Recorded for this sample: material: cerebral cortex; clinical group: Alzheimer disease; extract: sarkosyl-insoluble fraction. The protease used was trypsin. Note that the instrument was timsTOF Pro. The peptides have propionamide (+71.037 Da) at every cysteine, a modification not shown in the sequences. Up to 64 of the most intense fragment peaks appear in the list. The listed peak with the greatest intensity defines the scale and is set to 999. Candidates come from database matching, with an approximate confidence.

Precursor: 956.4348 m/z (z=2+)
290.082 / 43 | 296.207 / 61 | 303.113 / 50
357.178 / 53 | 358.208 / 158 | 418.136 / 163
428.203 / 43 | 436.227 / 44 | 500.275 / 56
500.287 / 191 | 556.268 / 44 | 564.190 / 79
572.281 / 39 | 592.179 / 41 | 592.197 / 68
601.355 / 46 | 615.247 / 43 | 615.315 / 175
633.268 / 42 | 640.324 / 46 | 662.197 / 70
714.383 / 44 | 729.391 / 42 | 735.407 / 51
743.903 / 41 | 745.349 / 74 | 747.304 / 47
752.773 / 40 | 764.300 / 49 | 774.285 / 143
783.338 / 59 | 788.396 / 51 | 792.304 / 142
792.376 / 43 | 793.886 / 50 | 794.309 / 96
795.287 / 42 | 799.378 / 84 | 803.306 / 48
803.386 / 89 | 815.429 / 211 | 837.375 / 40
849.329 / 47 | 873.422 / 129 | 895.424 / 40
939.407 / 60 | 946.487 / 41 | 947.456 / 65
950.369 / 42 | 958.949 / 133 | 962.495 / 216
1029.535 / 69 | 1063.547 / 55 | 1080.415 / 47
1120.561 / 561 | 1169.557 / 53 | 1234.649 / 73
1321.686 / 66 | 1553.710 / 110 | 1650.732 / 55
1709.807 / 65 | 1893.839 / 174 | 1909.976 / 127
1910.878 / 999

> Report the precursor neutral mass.
(m/z − 1.00728) × 2 = 1910.855 Da.

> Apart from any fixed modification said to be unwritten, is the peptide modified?
No, none to report.

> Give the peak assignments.
* 358.208 = y3+ +NPK
* 500.287 = y5+ +AA
* 615.315 = y6+ +D
* 815.429 = y8+ +SL
* 962.495 = y9+ +F
* 1063.547 = y10+ +T
* 1120.561 = y11+ +G
* 290.082 = b2+ +CD
* 418.136 = b3+ +Q
* 592.179 = b4+ +C
* 792.304 = b6+ +SL
* 849.329 = b7+ +G
* 950.369 = b8+ +T
* 803.386 = y15-NH3++
* 662.197 = b5-NH3+
* 774.285 = b6-H2O+
* 1080.415 = b9-NH3+
* 564.190 = a4+

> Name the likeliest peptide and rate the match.
CDQCSLGTFSLDAANPK (0.99)

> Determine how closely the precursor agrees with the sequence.
Calc. m/z 956.4324, error +2.5 ppm.

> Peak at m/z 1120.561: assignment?
The signal at m/z 1120.561 is annotated y11+: the last 11 residues (GTFSLDAANPK), charge 1+.